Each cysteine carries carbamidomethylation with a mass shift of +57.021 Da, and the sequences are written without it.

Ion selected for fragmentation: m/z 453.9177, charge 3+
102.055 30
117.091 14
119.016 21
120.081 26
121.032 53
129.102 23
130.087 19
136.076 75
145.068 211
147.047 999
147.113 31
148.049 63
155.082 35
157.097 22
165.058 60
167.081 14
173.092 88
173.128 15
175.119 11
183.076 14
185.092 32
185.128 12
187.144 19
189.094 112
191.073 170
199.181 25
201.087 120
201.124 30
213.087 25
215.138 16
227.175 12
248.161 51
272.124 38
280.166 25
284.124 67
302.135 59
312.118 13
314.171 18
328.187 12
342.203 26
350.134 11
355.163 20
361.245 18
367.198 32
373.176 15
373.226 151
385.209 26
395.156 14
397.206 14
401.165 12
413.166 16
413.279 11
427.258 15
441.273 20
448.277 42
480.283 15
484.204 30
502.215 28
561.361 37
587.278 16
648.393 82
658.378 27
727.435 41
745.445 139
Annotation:
  102.055 imm E
  129.102 y1-H2O+
  130.087 y1-NH3+
  147.113 y1+
  173.092 a2+
  183.076 b2-H2O+
  201.087 b2+
  248.161 y2+
  272.124 b3+
  284.124 int. AET-H2O
  302.135 int. AET
  361.245 y3+
  373.226 y7++
  385.209 int. PSLS
  401.165 b4+
  448.277 y4+
  484.204 b5-H2O+
  502.215 b5+
  561.361 y5+
  648.393 y6+
  727.435 y7-H2O+
  745.445 y7+
Candidate: AEAETLPSLSITK
Chance of being right: 99%
PTMs: none
Formula: C59H102N14O22
Calculated monoisotopic mass: 1358.7293 Da
Mass error: +1.4 ppm
Protein: Bifunctional 3'-phosphoadenosine 5'-phosphosulfate synthase 2 (PAPSS2, O95340)
Location: 239-251
Organism: Homo sapiens
Order taken from the database: A1-E2

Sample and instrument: The sample comes from Homo sapiens. The sample: material: colorectal tissue, microdissected cells (FFPE); clinical group: normal mucosa. Proteins were digested with trypsin. Peptides were fragmented with HCD.